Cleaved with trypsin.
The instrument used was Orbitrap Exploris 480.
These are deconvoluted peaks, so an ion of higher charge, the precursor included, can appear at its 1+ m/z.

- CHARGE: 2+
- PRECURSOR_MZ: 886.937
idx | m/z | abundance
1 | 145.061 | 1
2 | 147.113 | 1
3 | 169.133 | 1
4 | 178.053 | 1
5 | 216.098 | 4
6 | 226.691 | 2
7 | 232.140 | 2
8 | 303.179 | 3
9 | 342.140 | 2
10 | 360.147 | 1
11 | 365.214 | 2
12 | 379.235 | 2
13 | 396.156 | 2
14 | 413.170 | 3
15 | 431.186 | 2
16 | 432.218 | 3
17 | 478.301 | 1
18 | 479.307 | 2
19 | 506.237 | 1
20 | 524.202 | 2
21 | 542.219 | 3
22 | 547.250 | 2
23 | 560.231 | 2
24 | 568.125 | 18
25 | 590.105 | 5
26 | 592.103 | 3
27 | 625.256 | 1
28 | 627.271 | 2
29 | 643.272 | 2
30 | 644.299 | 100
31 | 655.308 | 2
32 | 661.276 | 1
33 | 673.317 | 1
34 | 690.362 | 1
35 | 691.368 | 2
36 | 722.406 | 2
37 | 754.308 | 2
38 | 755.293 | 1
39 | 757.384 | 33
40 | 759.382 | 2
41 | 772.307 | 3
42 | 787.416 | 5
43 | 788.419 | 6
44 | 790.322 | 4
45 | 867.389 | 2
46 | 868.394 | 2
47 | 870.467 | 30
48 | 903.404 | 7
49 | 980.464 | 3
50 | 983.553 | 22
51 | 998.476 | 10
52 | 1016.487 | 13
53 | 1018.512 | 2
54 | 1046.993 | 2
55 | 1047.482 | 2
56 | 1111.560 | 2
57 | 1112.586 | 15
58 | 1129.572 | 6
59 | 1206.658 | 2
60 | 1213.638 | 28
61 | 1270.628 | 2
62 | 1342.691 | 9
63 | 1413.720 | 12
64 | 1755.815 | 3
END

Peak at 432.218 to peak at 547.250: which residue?
With a residue mass of 115.027, aspartate (D) matches the gap of 115.032.

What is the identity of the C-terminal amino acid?
R = arginine.

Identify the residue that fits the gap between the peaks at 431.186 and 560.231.
Difference 129.045, in line with glutamate (E) (residue mass 129.043).

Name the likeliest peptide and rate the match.
GSSQAETELLIPDEAGR
Confidence: 99%

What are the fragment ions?
644.299 [y6] | 757.384 [y7] | 870.467 [y8] | 1213.638 [y11] | 983.553 [y9] | 1112.586 [y10] | 1016.487 [b10] | 1413.720 [y13] | 998.476 [b10-H2O] | 1342.691 [y12] | 903.404 [b9] | 1129.572 [b11] | 216.098 [int(SQ)] | 790.322 [b8] | 413.170 [b5-H2O] | 432.218 [y4] | 772.307 [b8-H2O] | 542.219 [b6-H2O] | 303.179 [y3] | 560.231 [b6] | 431.186 [b5] | 627.271 [y6-NH3] | 1111.560 [b11-H2O] | 643.272 [b7-H2O] | 232.140 [y2] | 342.140 [b4-H2O] | 547.250 [y5] | 661.276 [b7] | 145.061 [b2] | 360.147 [b4]